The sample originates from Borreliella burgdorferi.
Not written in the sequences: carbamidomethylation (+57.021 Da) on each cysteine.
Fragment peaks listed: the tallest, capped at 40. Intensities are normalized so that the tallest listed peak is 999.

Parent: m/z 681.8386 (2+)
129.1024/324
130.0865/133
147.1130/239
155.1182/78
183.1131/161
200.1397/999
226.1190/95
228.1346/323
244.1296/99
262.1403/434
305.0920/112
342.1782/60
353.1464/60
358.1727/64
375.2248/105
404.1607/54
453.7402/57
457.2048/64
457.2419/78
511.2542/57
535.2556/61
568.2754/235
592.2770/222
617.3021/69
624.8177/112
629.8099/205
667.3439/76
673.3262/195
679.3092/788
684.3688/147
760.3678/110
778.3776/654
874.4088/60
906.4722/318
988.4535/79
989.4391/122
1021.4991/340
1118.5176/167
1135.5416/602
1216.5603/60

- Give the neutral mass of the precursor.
  1361.663 Da, from (m/z − 1.00728) × 2.

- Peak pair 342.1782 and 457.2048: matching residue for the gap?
  The distance between the peaks is 115.0266, which fits the residue mass of aspartate (D), 115.0269.

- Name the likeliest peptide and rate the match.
  NLNDKVSGCIDK [confident]

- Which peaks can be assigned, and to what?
  129.1024 is y1-H2O+, 130.0865 is y1-NH3+, 147.1130 is y1+, 200.1397 is a2+, 228.1346 is b2+, 244.1296 is y2-H2O+, 262.1403 is y2+, 305.0920 is int(SGC), 342.1782 is b3+, 358.1727 is int(NDK), 375.2248 is y3+, 404.1607 is int(VSGC), 453.7402 is y8++, 457.2048 is b4+, 457.2419 is int(NDKV), 511.2542 is y9++, 535.2556 is y4+, 568.2754 is y10++, 592.2770 is y5+, 624.8177 is y11++, 667.3439 is b6-NH3+, 673.3262 is p-NH3++, 679.3092 is y6+, 684.3688 is b6+, 760.3678 is y7-H2O+, 778.3776 is y7+, 906.4722 is y8+, 988.4535 is b9+, 1021.4991 is y9+, 1118.5176 is y10-NH3+, 1135.5416 is y10+, 1216.5603 is b11+